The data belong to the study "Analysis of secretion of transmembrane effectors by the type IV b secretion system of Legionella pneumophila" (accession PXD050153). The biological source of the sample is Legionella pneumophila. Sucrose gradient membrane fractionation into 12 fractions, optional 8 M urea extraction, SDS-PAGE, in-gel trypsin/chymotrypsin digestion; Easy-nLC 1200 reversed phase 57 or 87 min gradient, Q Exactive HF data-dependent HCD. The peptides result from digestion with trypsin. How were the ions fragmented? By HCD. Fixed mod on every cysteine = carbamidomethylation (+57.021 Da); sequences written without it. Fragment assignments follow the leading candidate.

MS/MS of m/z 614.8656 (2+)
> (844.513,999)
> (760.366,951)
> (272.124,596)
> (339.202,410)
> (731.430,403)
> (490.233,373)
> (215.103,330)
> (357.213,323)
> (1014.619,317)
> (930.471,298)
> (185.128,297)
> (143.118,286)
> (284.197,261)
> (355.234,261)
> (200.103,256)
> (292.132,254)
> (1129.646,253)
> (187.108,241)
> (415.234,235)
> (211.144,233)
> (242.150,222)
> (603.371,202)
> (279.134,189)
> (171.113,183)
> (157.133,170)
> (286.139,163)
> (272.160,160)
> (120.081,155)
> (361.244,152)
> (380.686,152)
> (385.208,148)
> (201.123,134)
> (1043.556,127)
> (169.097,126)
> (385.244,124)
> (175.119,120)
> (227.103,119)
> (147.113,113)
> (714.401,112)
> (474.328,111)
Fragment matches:
147.113,y(1) +K
361.244,y(3) +TL
474.328,y(4) +L
603.371,y(5) +E
731.430,y(6) +Q
844.513,y(7) +I
1014.619,y(9) +GI
1129.646,y(10) +D
215.103,b(2) +VD
272.124,b(3) +G
385.208,b(4) +I
714.401,y(6)-NH3
357.213,y(6)-H2O++
187.108,a(2)
143.118,GI-CO internal
171.113,GI internal
242.150,IQ internal
284.197,GII internal
286.139,DGI internal
355.234,IIQ internal
First choice: VDGIIQELTLK 0.45 / VDGILQELTLK 0.45
I/L variants: identical fragment masses.
Neutral mass: 1227.717 Da